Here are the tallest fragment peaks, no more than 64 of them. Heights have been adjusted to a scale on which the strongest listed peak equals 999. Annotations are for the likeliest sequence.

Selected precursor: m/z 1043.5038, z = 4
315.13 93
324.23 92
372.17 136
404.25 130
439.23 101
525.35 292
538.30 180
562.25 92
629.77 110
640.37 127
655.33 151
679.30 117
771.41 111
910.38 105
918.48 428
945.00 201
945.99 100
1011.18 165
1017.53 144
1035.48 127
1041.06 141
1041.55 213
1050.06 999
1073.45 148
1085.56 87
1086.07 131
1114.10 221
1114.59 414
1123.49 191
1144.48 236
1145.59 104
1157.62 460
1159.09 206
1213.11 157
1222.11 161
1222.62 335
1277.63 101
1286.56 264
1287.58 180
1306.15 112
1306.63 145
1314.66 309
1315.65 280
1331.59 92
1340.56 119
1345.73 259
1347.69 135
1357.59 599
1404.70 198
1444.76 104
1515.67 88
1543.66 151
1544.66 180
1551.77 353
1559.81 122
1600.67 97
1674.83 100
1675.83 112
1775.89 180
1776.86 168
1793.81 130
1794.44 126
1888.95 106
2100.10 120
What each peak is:
- 1050.06: y18++
- 1357.59: b12
- 1157.62: y21++
- 918.48: y7
- 1114.59: y20++ iso1
- 1222.62: y22++ iso1
- 1314.66: y24++
- 525.35: y4
- 1286.56: b11
- 1345.73: y11
- 1114.10: y20++
- 1041.55: y18-NH3++
- 945.00: y16++
- 1123.49: b10
- 1775.89: y15
- 1544.66: b13 iso1
- 1222.11: y22++
- 1213.11: y22-H2O++
- 1543.66: b13
- 655.33: internal PILTDD
- 1017.53: y8
- 1041.06: y18-H2O++
- 372.17: internal WGQ
- 640.37: y5
- 1559.81: y13
- 1340.56: b12-NH3
- 679.30: b12++
- 1675.83: y14 iso1
- 1306.15: y24-NH3++
- 771.41: y6
- 1888.95: y16
- 1145.59: y9
- 1277.63: y23-NH3++
- 1674.83: y14
- 1600.67: b14
- 315.13: internal GQE
- 562.25: b10++
- 324.23: internal PIL
- 1515.67: a13
Best candidate: VNPSQTHNNMYAWGQESGAPILTDDVSLQVFMDHLKK (prob. 99%)
Molecular formula: C183H280N50O58S2
Calculated mass: 4169.9939 Da
Precursor mass error: -1.9 ppm
Backbone bonds with an ion: 20 of 36
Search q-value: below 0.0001
Neutral mass: 4169.986 Da
Residues whose order the peaks leave open: V1-M10, G18-A19, P20-I21, D25-V26, S27-L28, H34-K37

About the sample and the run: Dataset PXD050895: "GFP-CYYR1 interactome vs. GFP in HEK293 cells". The specimen is from Homo sapiens. Experimental condition: strain: HEK293; material: cell lysate; extract: GFP-Trap affinity pull-down. Enzymatic digestion was performed using trypsin. Peptides were fragmented with HCD and the spectra were recorded on Q Exactive HF-X.